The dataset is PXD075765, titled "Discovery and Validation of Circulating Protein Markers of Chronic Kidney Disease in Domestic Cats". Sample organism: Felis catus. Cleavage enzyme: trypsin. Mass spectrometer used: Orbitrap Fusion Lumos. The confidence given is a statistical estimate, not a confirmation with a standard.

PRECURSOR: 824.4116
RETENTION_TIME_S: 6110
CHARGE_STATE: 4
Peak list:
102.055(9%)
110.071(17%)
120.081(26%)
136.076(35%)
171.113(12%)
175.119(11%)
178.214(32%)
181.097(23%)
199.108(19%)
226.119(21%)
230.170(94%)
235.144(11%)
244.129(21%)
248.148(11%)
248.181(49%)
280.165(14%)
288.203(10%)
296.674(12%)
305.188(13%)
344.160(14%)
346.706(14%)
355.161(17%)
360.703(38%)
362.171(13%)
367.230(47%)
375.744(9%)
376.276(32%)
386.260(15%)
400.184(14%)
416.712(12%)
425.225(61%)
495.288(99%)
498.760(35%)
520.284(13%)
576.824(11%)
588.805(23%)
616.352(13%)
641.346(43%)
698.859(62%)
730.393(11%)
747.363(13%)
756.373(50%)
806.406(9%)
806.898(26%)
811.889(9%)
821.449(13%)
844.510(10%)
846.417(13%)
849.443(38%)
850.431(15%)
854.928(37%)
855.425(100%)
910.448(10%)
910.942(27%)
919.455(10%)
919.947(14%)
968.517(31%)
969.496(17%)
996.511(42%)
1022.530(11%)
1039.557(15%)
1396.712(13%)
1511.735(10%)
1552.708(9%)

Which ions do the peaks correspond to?
855.425 is y12^2+, 495.288 is b2, 230.170 is intact tag, 698.859 is y9^2+, 425.225 is b5^2+, 756.373 is y10^2+, 367.230 is b1, 641.346 is y8^2+, 996.511 is b6, 849.443 is b5, 360.703 is b4^2+, 498.760 is b6^2+, 136.076 is immonium Y, 376.276 is y1, 968.517 is a6, 910.942 is y13-H2O^2+, 806.898 is y11^2+, 120.081 is immonium F, 588.805 is b8-H2O^2+, 181.097 is int. PT-H2O, 226.119 is int. QP, 199.108 is int. PT, 110.071 is immonium H, 355.161 is int. PQE, 1039.557 is y6, 344.160 is int. PTY-H2O, 919.947 is y13^2+, 520.284 is y6^2+, 1396.712 is y9, 821.449 is a5, 846.417 is y12-H2O^2+, 362.171 is int. PTY, 747.363 is y10-H2O^2+, 416.712 is b5-NH3^2+, 296.674 is b3^2+, 171.113 is int. PT-CO, 1022.530 is y6-NH3, 576.824 is y7^2+, 248.148 is b2^2+, 1511.735 is y10, 102.055 is immonium E, 375.744 is y4^2+

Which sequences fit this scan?
1) [TMT6plex]-HQPQEFPTYVEPTN[Deamidated]DEIC[Carbamidomethyl]EAFRK[TMT6plex], 99%

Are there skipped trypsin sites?
n = 1; after R22.

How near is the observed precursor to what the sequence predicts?
By calculation the m/z is 824.4090, which means an error of +3.2 ppm.

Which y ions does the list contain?
y1, y4, y6, y7, y8, y9, y10, y11, y12 and y13.